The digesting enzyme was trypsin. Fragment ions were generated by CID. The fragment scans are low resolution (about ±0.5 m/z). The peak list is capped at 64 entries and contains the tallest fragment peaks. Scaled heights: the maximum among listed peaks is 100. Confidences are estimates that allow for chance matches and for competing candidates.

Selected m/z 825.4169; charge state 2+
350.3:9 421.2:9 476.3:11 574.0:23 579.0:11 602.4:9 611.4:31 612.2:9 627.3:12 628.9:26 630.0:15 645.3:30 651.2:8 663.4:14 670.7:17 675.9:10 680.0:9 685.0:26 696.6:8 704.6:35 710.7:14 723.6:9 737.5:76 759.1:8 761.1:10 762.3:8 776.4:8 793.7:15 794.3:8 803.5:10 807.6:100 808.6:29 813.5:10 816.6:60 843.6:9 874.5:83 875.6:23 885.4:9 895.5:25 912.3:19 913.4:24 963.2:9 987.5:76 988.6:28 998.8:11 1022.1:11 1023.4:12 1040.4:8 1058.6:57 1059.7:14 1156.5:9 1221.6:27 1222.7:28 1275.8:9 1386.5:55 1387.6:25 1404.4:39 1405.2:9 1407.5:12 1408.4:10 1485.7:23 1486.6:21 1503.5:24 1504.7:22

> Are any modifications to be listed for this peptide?
The answer is no.

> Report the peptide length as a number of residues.
The peptide has 14 residues.

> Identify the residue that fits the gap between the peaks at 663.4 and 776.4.
The step is 113.0; leucine or isoleucine (L/I) has residue mass 113.1 and matches it.

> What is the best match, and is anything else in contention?
#1 ELGEYALHNFTEVK - 0.99

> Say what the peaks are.
476.3 -> y4, 611.4 -> y10²⁺, 645.3 -> b6-H2O, 663.4 -> b6, 675.9 -> y11²⁺, 704.6 -> y12²⁺, 737.5 -> y6, 761.1 -> y13²⁺, 776.4 -> b7, 816.6 -> parent-H2O²⁺, 874.5 -> y7, 875.6 -> y7 M+1, 895.5 -> b8-H2O, 913.4 -> b8, 987.5 -> y8, 988.6 -> y8 M+1, 1040.4 -> y9-H2O, 1058.6 -> y9, 1059.7 -> y9 M+1, 1156.5 -> b10-H2O, 1221.6 -> y10, 1386.5 -> b12-H2O, 1404.4 -> b12, 1407.5 -> y12, 1408.4 -> y12 M+1, 1485.7 -> b13-H2O, 1486.6 -> b13-H2O M+1

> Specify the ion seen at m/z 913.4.
Ion: b8. m/z: 913.4. Corresponds to the first 8 residues (ELGEYALH), charge 1+.

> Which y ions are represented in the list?
y4, y6, y7, y8, y9, y10, y11, y12 and y13.

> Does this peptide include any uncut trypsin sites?
None were missed.